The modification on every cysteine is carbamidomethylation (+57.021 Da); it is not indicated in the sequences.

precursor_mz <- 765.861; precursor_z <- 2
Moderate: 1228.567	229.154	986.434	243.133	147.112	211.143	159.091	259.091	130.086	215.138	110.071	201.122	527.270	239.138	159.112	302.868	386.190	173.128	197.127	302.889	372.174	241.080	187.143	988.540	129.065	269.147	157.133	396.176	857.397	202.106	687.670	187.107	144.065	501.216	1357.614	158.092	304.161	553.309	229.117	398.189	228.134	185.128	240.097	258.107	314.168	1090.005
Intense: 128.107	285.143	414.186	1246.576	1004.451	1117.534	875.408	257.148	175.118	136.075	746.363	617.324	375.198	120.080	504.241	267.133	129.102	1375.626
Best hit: (ac)-IEELEEEIEAER 40%; else (ac)-IEELEEELEAER 40%; else something else 20%
Observed mass: 1529.707 Da
Peak assignments for the leading candidate: 128.11: a1; 285.14: b2; 414.19: b3; 1246.58: y10; 1004.45: y8; 1117.53: y9; 875.41: y7; 257.15: a2; 175.12: y1; 746.36: y6; 617.32: y5; 375.20: y3; 504.24: y4; 267.13: b2-H2O; 1375.63: y11; 1228.57: y10-H2O; 986.43: y8-H2O; 243.13: int. EL; 259.09: int. EE; 215.14: int. EL-CO; 527.27: b4; 386.19: a3; 372.17: int. EEL; 241.08: int. EE-H2O; 396.18: b3-H2O; 857.40: y7-H2O; 501.22: int. EELE; 1357.61: y11-H2O; 158.09: y1-NH3; 304.16: y2; 314.17: int. IEA

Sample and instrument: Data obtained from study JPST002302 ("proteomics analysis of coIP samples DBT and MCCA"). Sample species: Mus musculus. Sample details: genotype: wild type; treatment: anti-MCCA antibody pull-down. Digest: trypsin. Fragmentation: HCD; instrument: Q Exactive.